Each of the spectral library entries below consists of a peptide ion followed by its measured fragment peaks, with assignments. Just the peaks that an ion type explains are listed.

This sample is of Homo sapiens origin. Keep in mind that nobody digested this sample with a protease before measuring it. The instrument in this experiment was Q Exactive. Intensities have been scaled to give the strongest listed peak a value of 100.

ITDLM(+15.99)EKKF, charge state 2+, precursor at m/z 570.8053
120.079 38 imm. F
187.144 36 a2+
215.140 25 b2+
312.155 12 b3-H2O+
330.165 15 b3+
405.180 10 M(+15.99)EK internal
422.276 12 y3+
698.348 16 y5+
747.435 11 y6-CH4SO+
811.435 16 y6+
862.467 39 y7-CH4SO+
926.464 73 y7+
963.509 21 y8-CH4SO+
1027.514 100 y8+
Probability: 0.99

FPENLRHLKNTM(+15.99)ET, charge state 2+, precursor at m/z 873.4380
217.133 1 a2+
396.144 2 y3+
675.328 2 y6-CH4SO+
739.325 4 y6+
757.396 5 b6+
790.911 2 y13-H2O++
894.456 5 b7+
979.551 3 a8+
989.479 2 y8+
1007.541 11 b8+
1135.635 22 b9+
1145.581 2 y9+
1231.664 3 b10-H2O+
1249.689 9 b10+
1332.713 2 b11-H2O+
1350.720 5 b11+
1372.715 4 y11+
1433.768 7 b12-CH4SO+
1480.742 3 b12-NH3+
1497.770 8 b12+
1534.794 7 y13-CH4SO+
1562.809 13 b13-CH4SO+
1598.795 10 y13+
1609.790 3 b13-NH3+
1626.800 12 b13+
1745.864 100 precursor+
Probability: 0.99

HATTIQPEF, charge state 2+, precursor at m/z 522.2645
166.086 34 y1+
199.108 46 PE-CO internal
209.104 32 b2+
227.103 90 PE internal
277.118 27 y2-H2O+
295.129 7 y2+
310.150 9 b3+
374.172 16 y3-H2O+
392.182 72 y3+
411.198 31 b4+
496.287 12 a5+
506.272 34 b5-H2O+
524.282 53 b5+
624.346 8 a6+
634.331 31 b6-H2O+
652.341 100 b6+
Probability: 0.99